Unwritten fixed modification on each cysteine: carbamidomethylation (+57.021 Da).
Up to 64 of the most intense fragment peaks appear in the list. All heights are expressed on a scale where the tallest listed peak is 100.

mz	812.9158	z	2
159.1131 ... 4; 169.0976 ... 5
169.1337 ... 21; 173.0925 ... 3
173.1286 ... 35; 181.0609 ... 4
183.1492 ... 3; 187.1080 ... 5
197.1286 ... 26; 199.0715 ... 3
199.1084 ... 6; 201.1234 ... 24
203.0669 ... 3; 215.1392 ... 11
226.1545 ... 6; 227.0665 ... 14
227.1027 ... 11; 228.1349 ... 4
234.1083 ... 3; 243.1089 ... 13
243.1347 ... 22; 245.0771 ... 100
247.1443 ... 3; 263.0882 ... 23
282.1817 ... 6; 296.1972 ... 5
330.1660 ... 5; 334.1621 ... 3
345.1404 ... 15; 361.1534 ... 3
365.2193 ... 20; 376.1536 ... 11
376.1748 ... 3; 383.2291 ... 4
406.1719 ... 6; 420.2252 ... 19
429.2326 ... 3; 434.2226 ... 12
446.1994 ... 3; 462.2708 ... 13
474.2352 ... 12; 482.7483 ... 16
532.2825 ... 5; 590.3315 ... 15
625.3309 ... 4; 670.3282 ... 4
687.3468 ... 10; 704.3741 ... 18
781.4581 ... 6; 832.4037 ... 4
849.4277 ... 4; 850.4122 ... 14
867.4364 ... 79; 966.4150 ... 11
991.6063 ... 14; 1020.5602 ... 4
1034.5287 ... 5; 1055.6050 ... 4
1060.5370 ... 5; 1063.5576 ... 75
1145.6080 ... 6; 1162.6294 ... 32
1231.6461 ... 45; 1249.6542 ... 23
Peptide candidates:
#1 KSFVQNYPVVSIED (0.99)
Modified residues: none; Molecular formula: C74H113N17O24; Share of listed intensity explained: 79%; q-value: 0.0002; Protein: Alpha-enolase (Eno1, P17182); Location: 281-294; Species: Mus musculus
Assigned peaks: 263.0882 is y(2), 376.1748 is y(3), 462.2708 is b(4), 590.3315 is b(5), 704.3741 is b(6), 867.4364 is b(7), 434.2226 is b(7)^2, 482.7483 is b(8)^2, 1063.5576 is b(9), 532.2825 is b(9)^2, 1162.6294 is b(10), 1249.6542 is b(11), 625.3309 is b(11)^2, 245.0771 is y(2)-H2O, 199.1084 is b(2)-NH3, 687.3468 is b(6)-NH3, 849.4277 is b(7)-H2O, 850.4122 is b(7)-NH3, 474.2352 is b(8)-NH3^2, 1145.6080 is b(10)-NH3, 1231.6461 is b(11)-H2O, 159.1131 is internal VS-CO, 169.0976 is internal VS-H2O, 169.1337 is internal PV-CO, 173.1286 is internal SI-CO, 187.1080 is internal VS, 197.1286 is internal PV, 201.1234 is internal SI, 215.1392 is internal IE-CO, 228.1349 is internal VQ, 243.1089 is internal QN, 243.1347 is internal IE, 247.1443 is internal FV, 296.1972 is internal PVV, 330.1660 is internal SIE, 383.2291 is internal PVVS, 406.1719 is internal QNY, 429.2326 is internal VSIE

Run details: The peptides were analyzed without enzymatic digestion. Spectrometer: Q Exactive.